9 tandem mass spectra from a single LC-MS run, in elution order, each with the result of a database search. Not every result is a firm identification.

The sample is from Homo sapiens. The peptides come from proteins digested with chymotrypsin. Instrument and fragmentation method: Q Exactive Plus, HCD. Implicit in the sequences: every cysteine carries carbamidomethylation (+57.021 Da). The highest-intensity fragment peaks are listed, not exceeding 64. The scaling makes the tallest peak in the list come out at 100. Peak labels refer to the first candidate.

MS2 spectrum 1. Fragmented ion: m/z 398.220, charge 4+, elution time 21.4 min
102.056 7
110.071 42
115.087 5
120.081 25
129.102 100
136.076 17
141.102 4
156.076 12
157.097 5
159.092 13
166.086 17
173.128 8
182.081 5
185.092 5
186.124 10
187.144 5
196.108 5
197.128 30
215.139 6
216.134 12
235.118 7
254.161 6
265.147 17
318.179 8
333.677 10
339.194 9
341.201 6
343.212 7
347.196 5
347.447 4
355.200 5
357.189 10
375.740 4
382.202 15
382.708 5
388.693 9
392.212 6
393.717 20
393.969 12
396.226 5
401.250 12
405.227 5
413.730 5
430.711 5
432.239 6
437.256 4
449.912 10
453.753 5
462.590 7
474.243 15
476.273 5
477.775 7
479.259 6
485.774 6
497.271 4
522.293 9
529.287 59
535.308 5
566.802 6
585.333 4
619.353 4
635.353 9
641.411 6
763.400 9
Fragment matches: 432.239: y3, 529.287: y4, 265.147: y4++, 333.677: y5++, 763.400: y6, 382.202: y6++, 474.243: y8++, 566.802: y10++, 449.912: y12+++, 462.590: b13+++, 497.271: b5-H2O, 405.227: b8-H2O++, 453.753: b9-H2O++, 102.056: a1, 215.139: a2, 393.717: precursor-H2O++++, 401.250: int. SKGK, 110.071: Imm-H, 159.092: Imm-W, 393.969: precursor-H2O++++ iso1
Possible sequences:
  ELSKGKPSPHPRAW - 99%

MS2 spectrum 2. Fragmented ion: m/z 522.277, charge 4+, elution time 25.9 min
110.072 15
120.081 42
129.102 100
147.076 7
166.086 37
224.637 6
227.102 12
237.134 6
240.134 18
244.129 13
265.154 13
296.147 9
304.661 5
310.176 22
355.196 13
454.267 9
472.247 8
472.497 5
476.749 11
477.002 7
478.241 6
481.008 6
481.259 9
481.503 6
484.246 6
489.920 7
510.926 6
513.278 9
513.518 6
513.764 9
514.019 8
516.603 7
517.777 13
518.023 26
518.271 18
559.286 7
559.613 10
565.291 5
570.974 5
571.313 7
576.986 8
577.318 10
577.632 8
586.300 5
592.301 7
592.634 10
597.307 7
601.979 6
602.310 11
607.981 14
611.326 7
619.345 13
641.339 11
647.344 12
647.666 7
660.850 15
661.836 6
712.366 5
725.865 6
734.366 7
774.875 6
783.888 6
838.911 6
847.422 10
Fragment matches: 166.086: y1, 265.154: y2, 619.345: y5, 310.176: y5++, 577.632: y15+++, 304.661: b5++, 489.920: b13+++, 847.422: b15++, 565.291: b15+++, 607.981: b16+++, 602.310: y5-NH3, 240.134: b2-NH3, 120.081: b2-H2O++, 296.147: b5-NH3++, 725.865: b13-NH3++, 838.911: b15-NH3++, 517.777: precursor-H2O++++, 518.023: precursor-NH3++++, 355.196: int. PEK, 454.267: int. PEKV, 110.072: Imm-H, 518.271: precursor-NH3++++ iso1
Possible sequences:
  KQVHDTNMRAKGTPEKVF - 90%

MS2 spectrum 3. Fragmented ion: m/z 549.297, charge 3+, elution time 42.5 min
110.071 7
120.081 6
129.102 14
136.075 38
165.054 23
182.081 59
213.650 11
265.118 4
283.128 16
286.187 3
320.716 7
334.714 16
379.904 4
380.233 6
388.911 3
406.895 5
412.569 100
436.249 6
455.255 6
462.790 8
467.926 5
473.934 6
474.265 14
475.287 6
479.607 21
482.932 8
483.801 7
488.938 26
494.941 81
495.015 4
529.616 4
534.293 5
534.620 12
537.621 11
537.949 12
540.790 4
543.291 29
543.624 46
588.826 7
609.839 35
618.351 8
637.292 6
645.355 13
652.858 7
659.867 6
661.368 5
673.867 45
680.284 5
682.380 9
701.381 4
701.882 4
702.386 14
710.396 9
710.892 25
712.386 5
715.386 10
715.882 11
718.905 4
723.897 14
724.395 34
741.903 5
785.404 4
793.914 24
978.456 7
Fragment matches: 182.081: y1, 283.128: y2, 680.284: y7, 978.456: y10, 213.650: b3++, 334.714: b5++, 483.801: b8++, 618.351: b11++, 682.380: b13++, 265.118: y2-H2O, 475.287: b8-NH3++, 609.839: b11-NH3++, 645.355: b12-NH3++, 673.867: b13-NH3++, 723.897: b14-H2O++, 724.395: b14-NH3++, 543.291: precursor-H2O+++, 543.624: precursor-NH3+++, 136.075: Imm-Y
Possible sequences:
  RLRLEAARPGDAGTY - 90%

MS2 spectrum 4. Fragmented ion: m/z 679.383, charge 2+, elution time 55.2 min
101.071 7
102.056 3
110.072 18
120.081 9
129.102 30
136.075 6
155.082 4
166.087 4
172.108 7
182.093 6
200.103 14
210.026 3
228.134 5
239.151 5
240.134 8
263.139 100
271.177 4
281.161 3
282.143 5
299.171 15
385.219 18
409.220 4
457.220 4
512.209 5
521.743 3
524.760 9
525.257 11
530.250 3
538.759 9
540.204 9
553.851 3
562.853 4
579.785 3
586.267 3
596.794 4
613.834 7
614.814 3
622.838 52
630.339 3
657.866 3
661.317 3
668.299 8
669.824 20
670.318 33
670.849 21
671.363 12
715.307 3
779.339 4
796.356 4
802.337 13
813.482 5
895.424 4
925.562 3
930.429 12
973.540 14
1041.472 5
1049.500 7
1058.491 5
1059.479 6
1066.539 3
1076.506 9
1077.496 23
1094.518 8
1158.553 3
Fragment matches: -
Possible sequences: unassigned

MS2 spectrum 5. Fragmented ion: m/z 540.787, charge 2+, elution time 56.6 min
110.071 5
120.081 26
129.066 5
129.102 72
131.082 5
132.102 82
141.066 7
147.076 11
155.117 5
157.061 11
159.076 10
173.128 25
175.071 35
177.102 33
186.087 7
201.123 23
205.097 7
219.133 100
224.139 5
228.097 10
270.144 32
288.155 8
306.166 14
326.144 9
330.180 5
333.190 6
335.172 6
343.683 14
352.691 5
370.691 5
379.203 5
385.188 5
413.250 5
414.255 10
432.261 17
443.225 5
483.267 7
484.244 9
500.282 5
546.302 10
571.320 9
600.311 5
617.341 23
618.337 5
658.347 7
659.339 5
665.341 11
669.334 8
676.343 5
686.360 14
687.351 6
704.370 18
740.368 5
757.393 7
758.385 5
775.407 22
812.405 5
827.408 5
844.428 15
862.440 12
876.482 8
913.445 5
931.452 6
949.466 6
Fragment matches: 132.102: y1, 219.133: y2, 306.166: y3, 876.482: y9, 205.097: b2, 333.190: b3, 432.261: b4, 546.302: b5, 617.341: b6, 704.370: b7, 352.691: b7++, 775.407: b8, 862.440: b9, 949.466: b10, 201.123: y2-H2O, 288.155: y3-H2O, 414.255: b4-H2O, 600.311: b6-NH3, 686.360: b7-H2O, 687.351: b7-NH3, 343.683: b7-H2O++, 757.393: b8-H2O, 758.385: b8-NH3, 379.203: b8-H2O++, 844.428: b9-H2O, 931.452: b10-H2O, 177.102: a2, 131.082: int. AS-CO, 141.066: int. AS-H2O, 147.076: int. SS-CO, 157.061: int. SS-H2O, 159.076: int. AS, 175.071: int. SS, 186.087: int. NA, 413.250: int. KVNA, 120.081: Imm-F
Possible sequences:
  GFKVNASASSL - 99%

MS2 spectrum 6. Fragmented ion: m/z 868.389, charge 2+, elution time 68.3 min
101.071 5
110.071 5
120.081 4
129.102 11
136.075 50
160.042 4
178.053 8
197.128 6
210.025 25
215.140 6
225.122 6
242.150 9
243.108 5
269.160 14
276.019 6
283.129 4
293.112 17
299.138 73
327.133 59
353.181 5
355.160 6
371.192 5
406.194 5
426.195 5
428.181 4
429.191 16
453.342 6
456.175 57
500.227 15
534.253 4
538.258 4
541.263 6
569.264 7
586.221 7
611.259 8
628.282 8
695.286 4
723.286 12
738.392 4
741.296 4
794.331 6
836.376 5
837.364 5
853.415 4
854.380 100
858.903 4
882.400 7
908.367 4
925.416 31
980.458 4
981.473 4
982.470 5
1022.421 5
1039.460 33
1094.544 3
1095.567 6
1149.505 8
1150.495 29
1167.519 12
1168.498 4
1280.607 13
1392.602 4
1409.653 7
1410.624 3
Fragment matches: 269.160: y2, 429.191: y3, 500.227: y4, 628.282: y5, 854.380: y7, 925.416: y8, 1039.460: y9, 1167.519: y10, 1280.607: y11, 1409.653: y12, 327.133: b2, 456.175: b3, 569.264: b4, 882.400: b7, 611.259: y5-NH3, 836.376: y7-H2O, 1149.505: y10-H2O, 1150.495: y10-NH3, 794.331: b6-NH3, 299.138: a2, 428.181: a3, 541.263: a4, 242.150: int. IQ, 243.108: int. QN, 293.112: int. YE, 353.181: int. EIQ-H2O, 355.160: int. PEQ, 371.192: int. EIQ, 406.194: int. YEI, 426.195: int. APEQ, 534.253: int. YEIQ, 723.286: int. PEQACH, 101.071: Imm-Q, 110.071: Imm-H, 136.075: Imm-Y
Possible sequences:
  YYEIQNAPEQACHL - 99%

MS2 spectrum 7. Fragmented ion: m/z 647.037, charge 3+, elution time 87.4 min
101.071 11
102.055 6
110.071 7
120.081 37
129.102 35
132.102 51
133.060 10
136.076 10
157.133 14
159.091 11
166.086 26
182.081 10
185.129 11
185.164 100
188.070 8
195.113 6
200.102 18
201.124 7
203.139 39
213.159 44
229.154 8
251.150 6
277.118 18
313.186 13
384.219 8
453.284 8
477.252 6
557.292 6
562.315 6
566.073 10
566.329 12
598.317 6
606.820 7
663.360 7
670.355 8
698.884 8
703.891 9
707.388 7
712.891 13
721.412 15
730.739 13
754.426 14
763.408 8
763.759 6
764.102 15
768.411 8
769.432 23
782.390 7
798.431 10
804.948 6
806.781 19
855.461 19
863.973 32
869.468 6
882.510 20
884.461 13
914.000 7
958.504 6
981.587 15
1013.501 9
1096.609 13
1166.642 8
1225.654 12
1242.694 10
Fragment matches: 132.102: y1, 203.139: y2, 958.504: y9, 863.973: y17++, 213.159: b2, 769.432: b8, 882.510: b9, 981.587: b10, 1096.609: b11, 1225.654: b12, 712.891: b14++, 804.948: b16++, 185.129: y2-H2O, 313.186: y3-H2O, 798.431: y16-NH3++, 855.461: y17-NH3++, 703.891: b14-H2O++, 185.164: a2, 200.102: int. AQ, 101.071: Imm-Q, 102.055: Imm-E
Possible sequences:
  LVNTARGGLVDEKALAQAL - 99%

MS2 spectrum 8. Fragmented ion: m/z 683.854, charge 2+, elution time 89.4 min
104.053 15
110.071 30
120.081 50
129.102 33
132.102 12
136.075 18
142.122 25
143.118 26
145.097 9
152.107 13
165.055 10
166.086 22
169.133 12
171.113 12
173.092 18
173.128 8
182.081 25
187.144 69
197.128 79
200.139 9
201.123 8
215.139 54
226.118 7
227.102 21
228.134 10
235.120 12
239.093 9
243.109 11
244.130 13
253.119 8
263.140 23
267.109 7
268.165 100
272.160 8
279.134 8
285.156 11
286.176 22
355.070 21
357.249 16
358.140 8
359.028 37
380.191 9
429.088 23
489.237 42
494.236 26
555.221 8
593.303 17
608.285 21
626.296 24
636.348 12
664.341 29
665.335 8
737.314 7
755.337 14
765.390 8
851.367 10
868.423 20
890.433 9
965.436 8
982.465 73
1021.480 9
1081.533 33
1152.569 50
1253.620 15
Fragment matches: 132.102: y1, 263.140: y2, 489.237: y4, 626.296: y5, 755.337: y6, 868.423: y7, 982.465: y8, 1081.533: y9, 1152.569: y10, 1253.620: y11, 215.139: b2, 286.176: b3, 608.285: y5-H2O, 965.436: y8-NH3, 197.128: b2-H2O, 268.165: b3-H2O, 187.144: a2, 143.118: int. AV-CO, 145.097: int. TA-CO, 171.113: int. AV, 173.092: int. TA, 200.139: int. NL-CO, 227.102: int. PE, 228.134: int. NL, 235.120: int. HP, 267.109: int. EH, 272.160: int. TAV, 285.156: int. AVN, 358.140: int. PEM, 380.191: int. LEH, 494.236: int. NLEH, 104.053: Imm-M, 110.071: Imm-H
Possible sequences:
  LTAVNLEHPEML - 99%

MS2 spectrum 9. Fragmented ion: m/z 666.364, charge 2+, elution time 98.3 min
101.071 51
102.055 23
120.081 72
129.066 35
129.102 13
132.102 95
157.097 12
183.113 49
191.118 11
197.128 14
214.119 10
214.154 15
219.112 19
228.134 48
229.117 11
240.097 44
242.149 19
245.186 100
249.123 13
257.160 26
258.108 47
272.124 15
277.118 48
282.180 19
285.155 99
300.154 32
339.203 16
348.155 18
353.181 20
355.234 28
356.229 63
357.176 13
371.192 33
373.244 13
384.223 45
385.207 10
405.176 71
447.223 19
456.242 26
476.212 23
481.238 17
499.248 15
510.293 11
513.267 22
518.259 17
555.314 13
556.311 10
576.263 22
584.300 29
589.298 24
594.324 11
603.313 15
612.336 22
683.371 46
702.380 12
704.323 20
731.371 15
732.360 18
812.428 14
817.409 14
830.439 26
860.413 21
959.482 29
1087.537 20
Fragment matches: 132.102: y1, 245.186: y2, 373.244: y3, 129.066: b2, 228.134: b3, 285.155: b4, 384.223: b5, 499.248: b6, 612.336: b7, 683.371: b8, 830.439: b9, 959.482: b10, 1087.537: b11, 355.234: y3-H2O, 702.380: y6-H2O, 481.238: b6-H2O, 594.324: b7-H2O, 812.428: b9-H2O, 101.071: a2, 257.160: a4, 356.229: a5, 129.102: int. VG-CO, 157.097: int. VG, 191.118: int. AF-CO, 214.154: int. QL-CO, 219.112: int. AF, 229.117: int. DL, 240.097: int. EQ-H2O, 242.149: int. QL, 249.123: int. FE-CO, 258.108: int. EQ, 272.124: int. GVD, 277.118: int. FE, 300.154: int. DLA, 348.155: int. AFE, 353.181: int. EQL-H2O, 371.192: int. EQL, 385.207: int. GVDL, 405.176: int. FEQ, 447.223: int. DLAF, 476.212: int. AFEQ, 518.259: int. FEQL, 102.055: Imm-E, 120.081: Imm-F
Possible sequences:
  GAVGVDLAFEQLL - 99%